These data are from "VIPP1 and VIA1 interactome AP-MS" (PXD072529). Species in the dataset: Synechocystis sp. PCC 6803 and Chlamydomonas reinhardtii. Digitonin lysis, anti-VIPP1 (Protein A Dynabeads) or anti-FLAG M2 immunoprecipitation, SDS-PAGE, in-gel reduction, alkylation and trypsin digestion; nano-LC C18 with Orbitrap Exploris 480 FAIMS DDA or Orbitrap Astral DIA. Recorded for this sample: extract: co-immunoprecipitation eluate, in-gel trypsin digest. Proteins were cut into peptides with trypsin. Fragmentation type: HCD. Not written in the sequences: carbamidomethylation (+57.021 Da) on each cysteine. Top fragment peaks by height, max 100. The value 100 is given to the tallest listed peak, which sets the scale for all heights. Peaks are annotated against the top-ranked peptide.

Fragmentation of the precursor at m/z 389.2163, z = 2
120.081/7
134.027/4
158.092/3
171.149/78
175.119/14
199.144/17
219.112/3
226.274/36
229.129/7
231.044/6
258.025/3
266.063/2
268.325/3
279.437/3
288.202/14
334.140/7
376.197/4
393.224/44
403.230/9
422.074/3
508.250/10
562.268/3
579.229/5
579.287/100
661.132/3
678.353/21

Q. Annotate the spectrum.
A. 120.08 = F immonium | 158.09 = y1-NH3 | 171.15 = a2 | 175.12 = y1 | 199.14 = b2 | 219.11 = int. FA | 229.13 = y2-NH3 | 334.14 = int. ADF | 376.20 = y3-NH3 | 393.22 = y3 | 508.25 = y4 | 579.29 = y5 | 678.35 = y6

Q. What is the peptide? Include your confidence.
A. VVADFAR
Posterior probability: 99%
Not ruled out: none found

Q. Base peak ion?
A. m/z 579.287 is assigned as y5, that is, the last 5 residues (ADFAR), charge 1+.

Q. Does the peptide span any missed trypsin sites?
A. Missed cleavages: none.

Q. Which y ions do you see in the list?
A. y1, y3, y4, y5 and y6.

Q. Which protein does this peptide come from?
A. TROVE domain-containing protein (CHLRE_17g726850v5, A0A2K3CQP7, Chlamydomonas reinhardtii), residues 796 to 802; it is shared, with other genes numbering 1.